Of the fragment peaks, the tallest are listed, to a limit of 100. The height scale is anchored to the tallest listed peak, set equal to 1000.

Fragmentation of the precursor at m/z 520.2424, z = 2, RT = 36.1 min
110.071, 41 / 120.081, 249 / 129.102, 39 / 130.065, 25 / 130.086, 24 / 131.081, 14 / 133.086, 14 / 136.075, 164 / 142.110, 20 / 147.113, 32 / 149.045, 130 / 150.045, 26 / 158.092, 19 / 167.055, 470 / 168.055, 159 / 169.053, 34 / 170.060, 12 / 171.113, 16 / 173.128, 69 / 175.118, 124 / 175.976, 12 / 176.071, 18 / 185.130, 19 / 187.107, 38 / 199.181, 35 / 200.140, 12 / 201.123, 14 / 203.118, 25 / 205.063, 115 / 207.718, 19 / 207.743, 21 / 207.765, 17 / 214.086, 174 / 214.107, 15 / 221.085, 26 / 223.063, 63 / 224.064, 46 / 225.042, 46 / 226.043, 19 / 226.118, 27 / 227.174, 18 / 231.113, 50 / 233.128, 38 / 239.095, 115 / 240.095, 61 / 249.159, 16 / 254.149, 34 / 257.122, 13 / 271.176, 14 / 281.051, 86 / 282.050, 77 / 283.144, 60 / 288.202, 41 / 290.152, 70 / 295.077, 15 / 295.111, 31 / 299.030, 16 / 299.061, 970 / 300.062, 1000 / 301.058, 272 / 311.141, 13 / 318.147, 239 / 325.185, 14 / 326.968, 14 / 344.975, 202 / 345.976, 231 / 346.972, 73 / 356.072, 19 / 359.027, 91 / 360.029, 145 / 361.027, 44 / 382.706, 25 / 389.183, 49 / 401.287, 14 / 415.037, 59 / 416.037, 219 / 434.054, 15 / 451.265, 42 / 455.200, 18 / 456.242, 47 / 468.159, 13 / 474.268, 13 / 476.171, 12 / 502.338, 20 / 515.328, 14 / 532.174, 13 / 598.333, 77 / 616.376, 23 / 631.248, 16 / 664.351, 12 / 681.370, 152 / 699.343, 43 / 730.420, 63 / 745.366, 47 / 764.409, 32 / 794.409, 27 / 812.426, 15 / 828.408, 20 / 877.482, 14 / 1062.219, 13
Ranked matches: {"FM[Oxidation]M[Oxidation]FYIR": "90%"}
Chemical formula: C49H70N10O11S2; Monoisotopic mass: 1038.4667 Da; Precursor mass error: +3.4 ppm; Intensity explained: 13%; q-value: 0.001; Measured neutral mass: 1038.470 Da
Explained peaks: 120.081 (Imm-F), 136.075 (Imm-Y), 158.092 (y1-NH3), 175.118 (y1), 231.113 (b2-CH4SO), 271.176 (y2-NH3), 288.202 (y2), 295.111 (b2), 451.265 (y3), 598.333 (y4), 681.370 (y5-CH4SO), 745.366 (y5), 828.408 (y6-CH4SO)

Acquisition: The peptides result from digestion with trypsin. Precursors were fragmented using HCD; instrument: Q Exactive.